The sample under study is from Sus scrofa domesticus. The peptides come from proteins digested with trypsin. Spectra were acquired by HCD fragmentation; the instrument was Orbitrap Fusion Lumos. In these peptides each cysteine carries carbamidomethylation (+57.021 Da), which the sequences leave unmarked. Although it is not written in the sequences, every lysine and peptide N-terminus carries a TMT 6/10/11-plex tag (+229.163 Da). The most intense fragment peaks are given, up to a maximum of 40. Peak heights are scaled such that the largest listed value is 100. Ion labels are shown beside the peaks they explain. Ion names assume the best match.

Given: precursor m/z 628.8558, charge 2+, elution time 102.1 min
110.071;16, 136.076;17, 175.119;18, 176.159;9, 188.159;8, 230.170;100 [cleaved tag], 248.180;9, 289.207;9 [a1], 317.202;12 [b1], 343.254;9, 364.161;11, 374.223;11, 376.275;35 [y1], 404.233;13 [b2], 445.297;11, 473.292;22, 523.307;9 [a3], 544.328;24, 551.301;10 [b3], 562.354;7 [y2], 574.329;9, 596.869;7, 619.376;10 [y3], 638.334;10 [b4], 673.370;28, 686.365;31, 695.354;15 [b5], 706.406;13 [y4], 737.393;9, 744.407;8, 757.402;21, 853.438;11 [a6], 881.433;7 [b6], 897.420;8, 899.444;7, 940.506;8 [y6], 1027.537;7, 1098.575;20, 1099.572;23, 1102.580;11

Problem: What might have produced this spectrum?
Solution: SSFSGWK
Assignment confidence: confident, 99%
Alternative assignments: none in contention
Another precursor seems to contribute: GSVAEAEDCYNTALR/3 at m/z 628.97, with y1 175.119, b2 374.223, b3 473.292, b4 544.328, y5 574.329, b5 673.370, y6 737.393, b6 744.407, y7 897.420